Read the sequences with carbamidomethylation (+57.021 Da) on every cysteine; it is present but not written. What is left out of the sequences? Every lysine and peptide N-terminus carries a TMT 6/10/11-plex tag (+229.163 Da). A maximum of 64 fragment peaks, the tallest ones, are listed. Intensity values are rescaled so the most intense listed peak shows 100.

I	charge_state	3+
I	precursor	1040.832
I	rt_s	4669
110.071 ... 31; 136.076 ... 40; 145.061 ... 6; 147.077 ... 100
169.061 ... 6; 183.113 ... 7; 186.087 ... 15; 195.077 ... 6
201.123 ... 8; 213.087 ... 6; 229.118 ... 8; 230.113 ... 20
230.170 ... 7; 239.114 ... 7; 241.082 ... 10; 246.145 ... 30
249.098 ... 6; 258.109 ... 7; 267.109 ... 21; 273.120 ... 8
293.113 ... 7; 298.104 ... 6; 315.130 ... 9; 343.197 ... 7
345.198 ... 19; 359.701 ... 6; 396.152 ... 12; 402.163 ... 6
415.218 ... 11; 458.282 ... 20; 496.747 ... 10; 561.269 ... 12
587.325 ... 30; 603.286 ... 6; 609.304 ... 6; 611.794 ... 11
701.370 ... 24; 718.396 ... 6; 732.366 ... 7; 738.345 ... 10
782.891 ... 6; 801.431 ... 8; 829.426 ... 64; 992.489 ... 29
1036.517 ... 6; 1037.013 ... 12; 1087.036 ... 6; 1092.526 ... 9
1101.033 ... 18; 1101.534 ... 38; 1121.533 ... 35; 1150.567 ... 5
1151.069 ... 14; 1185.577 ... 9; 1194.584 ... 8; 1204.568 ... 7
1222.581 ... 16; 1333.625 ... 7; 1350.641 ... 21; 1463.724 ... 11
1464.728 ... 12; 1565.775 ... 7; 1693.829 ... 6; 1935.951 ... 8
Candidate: DIENQYETQITQIEHEVSSSGQEVQ
Certainty: near certain
Could also be: none in contention
Calculated mass: 3119.4734 Da | Intensity explained: 82% | Bond coverage: 15 of 24 | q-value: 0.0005 | Source protein: Keratin, type I cytoskeletal 9 (KRT9, P35527) | Species: Homo sapiens | Neutral mass: 3119.474 Da | Stretches of unproven order: T11-H15, S18-E23
Interpreted peaks: 147.077 y1; 246.145 y2; 345.198 b1; 458.282 b2; 587.325 b3; 701.370 b4; 829.426 b5; 992.489 b6; 1121.533 b7; 1222.581 b8; 1350.641 b9; 1463.724 b10; 1036.517 b15++; 1101.033 b16++; 1150.567 b17++; 229.118 y2-NH3; 1204.568 b8-H2O; 1092.526 b16-NH3++; 1185.577 b18-NH3++; 801.431 a5; 1194.584 a8; 145.061 int(SG); 186.087 int(GQ); 230.113 int(TQ); 239.114 int(EH-CO); 249.098 int(EH-H2O); 258.109 int(QE); 267.109 int(EH); 273.120 int(SGQ); 293.113 int(YE); 315.130 int(GQE); 343.197 int(TQI); 396.152 int(EHE); 402.163 int(SGQE); 110.071 immonium H; 136.076 immonium Y; 230.170 tag ion; 1037.013 b15++ isotope; 1101.534 b16++ isotope; 1151.069 b17++ isotope; 1464.728 b10 isotope

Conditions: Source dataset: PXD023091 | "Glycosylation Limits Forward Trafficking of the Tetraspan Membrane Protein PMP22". The biological material was derived from Homo sapiens. The sample: strain: HEK293; material: cell lysate; treatment: anti-myc co-immunoprecipitation (PMP22 bait); extract: anti-myc immunoprecipitate; method: TMT 6-plex, MudPIT LC-MS/MS. The peptides come from proteins digested with trypsin. Fragmentation type: HCD.